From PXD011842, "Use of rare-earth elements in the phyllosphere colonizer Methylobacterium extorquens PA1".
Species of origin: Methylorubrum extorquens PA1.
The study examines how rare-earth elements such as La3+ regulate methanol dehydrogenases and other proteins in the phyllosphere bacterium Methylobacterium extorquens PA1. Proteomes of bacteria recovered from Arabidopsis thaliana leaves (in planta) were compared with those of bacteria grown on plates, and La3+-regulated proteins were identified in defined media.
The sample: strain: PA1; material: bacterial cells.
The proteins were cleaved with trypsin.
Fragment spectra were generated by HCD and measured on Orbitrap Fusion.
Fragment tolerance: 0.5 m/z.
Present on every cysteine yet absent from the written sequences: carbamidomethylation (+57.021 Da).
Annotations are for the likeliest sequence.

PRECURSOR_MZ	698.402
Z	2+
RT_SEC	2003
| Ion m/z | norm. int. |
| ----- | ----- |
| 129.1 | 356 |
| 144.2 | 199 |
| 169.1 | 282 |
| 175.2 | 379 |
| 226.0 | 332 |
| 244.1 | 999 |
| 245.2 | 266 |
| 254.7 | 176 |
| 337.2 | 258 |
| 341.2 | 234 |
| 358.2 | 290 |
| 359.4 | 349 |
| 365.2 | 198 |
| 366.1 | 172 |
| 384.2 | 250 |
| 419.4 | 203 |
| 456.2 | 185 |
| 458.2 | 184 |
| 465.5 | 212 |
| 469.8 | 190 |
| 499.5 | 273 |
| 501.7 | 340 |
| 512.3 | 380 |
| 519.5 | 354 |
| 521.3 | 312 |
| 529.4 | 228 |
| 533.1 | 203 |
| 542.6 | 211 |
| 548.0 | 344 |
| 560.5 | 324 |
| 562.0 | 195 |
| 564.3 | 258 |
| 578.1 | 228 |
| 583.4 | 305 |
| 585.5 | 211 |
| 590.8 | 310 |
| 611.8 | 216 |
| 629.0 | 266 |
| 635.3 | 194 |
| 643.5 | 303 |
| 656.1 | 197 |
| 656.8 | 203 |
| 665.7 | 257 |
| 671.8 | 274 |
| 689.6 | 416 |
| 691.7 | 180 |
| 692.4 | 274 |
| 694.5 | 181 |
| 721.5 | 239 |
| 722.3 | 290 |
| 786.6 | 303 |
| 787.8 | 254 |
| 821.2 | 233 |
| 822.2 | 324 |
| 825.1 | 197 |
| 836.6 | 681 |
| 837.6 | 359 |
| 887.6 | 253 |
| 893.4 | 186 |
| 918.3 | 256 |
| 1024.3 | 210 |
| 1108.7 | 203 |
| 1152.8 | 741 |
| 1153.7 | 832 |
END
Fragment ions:
  244.1 y2
  358.2 y3
  560.5 y5
  887.6 y8
  542.6 y10++
  721.5 b7
  836.6 b8
  1152.8 b11
  129.1 y1-H2O
  341.2 y3-NH3
  689.6 precursor-H2O++
  837.6 b8 iso1
Likeliest peptide: GRVPVIVDTTNPK (good)
Intensity explained: 27%
Bond coverage: 6 of 12
From protein: AMP-binding protein (KEC54_21200, A0AAX3WDW5)
Protein positions: 746-758